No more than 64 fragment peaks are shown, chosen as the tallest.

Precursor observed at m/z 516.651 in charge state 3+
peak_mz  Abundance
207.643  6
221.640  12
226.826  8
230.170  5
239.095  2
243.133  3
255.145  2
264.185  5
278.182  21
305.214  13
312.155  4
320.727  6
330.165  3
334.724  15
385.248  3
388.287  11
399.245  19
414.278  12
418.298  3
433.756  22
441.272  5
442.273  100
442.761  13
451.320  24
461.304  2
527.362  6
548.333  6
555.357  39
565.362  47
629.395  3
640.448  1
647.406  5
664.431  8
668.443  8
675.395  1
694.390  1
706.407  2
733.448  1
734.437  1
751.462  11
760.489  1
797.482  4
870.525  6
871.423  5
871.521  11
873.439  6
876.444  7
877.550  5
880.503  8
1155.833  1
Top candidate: (+304.21)-HILESVNK(+304.21)
Confidence in the match: almost certain
Modifications: a TMTpro tag on the N-terminus and a TMTpro tag on K8
Theoretical neutral mass: 1546.9328 Da
Intensity explained: 79%
Bond coverage: 7 of 7
Neutral mass: 1546.931 Da
Peak annotations:
451.320 → y1
565.362 → y2
664.431 → y3
751.462 → y4
880.503 → y5
442.273 → b1
221.640 → b1 2+
555.357 → b2
278.182 → b2 2+
668.443 → b3
334.724 → b3 2+
797.482 → b4
399.245 → b4 2+
442.761 → b5 2+
548.333 → y2-NH3
647.406 → y3-NH3
733.448 → y4-H2O
734.437 → y4-NH3
433.756 → b5-H2O 2+
414.278 → a1
527.362 → a2
640.448 → a3
243.133 → internal LE
312.155 → internal LES-H2O
330.165 → internal LES
305.214 → whole tag

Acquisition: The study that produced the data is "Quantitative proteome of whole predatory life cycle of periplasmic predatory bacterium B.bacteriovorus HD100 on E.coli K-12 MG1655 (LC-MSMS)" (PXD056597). Taxon: Bdellovibrio bacteriovorus HD100. Experimental condition: strain: HD100 and K-12 MG1655; material: cell pellet; genotype: wild type; medium: Ca/HEPES buffer. The proteins underwent trypsin digestion. The instrument in this experiment was Orbitrap Fusion Lumos.